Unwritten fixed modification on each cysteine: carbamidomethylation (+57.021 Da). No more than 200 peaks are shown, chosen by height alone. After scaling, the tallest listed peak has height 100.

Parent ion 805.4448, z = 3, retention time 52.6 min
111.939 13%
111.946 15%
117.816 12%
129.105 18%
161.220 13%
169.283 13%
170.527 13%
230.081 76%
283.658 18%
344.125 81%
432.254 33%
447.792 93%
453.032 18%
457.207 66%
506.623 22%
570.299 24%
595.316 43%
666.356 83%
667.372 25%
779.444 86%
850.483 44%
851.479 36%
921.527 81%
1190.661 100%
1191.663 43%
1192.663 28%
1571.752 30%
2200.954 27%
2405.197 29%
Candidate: TGLN(+0.98)VLRIINEPTAAAIAYGLDK
Match confidence: very low, 25%
Runners-up: TGLNVLRIIN(+0.98)EPTAAAIAYGLDK [very low, 25%]; TGLNVLRIINEPTAAAIAYGLDK picked at isotope +1 [very low, 10%]
Neutral mass: 2413.313 Da
Fragment ions (top candidate): 129.105 (y1-H2O) | 432.254 (y4) | 595.316 (y5) | 666.356 (y6) | 779.444 (y7) | 850.483 (y8) | 921.527 (y9) | 1190.661 (y12) | 1191.663 (y12 13C) | 1192.663 (y12 13C2)

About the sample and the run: The sample was obtained from Homo sapiens. Method used for fragmentation: HCD.